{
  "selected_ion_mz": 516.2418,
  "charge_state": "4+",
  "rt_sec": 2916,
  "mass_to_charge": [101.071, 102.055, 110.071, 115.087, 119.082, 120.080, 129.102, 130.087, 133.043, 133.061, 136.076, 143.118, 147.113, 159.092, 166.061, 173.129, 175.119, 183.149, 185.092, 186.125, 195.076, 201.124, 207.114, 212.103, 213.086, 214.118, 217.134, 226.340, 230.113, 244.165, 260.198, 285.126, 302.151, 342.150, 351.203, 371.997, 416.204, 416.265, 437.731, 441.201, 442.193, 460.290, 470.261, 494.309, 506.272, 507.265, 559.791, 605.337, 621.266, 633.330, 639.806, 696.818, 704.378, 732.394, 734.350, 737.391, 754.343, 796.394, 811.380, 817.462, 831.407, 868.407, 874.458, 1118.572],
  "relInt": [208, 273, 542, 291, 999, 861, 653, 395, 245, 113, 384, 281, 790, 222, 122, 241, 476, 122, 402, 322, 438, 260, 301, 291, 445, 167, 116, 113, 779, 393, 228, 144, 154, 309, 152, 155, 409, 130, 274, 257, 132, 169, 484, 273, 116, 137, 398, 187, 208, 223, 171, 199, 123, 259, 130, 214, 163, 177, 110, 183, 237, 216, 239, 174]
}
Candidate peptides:
* TQPN[Deamidated]LDNC[Carbamidomethyl]PFHDQPHLK (confidence 95%)
PTMs: deamidation on N4 and carbamidomethylation on C8 | Precursor mass error: +0.3 ppm | Explained intensity: 44% | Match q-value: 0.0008 | Source protein: Cystatin-C (CST3, P01034) | Protein positions: 102-118
Annotated peaks: 147.113 y1, 260.198 y2, 494.309 y4, 737.391 y6, 874.458 y7, 437.731 y7²⁺, 1118.572 y9, 559.791 y9²⁺, 639.806 y10²⁺, 754.343 y12²⁺, 868.407 y14²⁺, 230.113 b2, 442.193 b4, 129.102 y1-H2O, 130.087 y1-NH3, 605.337 y5-NH3, 212.103 b2-H2O, 213.086 b2-NH3, 441.201 PN[Deamidated]LD internal, 101.071 Imm-Q, 110.071 Imm-H, 120.080 Imm-F, 133.043 Imm-C(cam)

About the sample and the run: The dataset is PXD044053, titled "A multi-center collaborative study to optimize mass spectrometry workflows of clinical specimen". Sample organism: Homo sapiens. For digestion, trypsin was used. Dissociation method: HCD.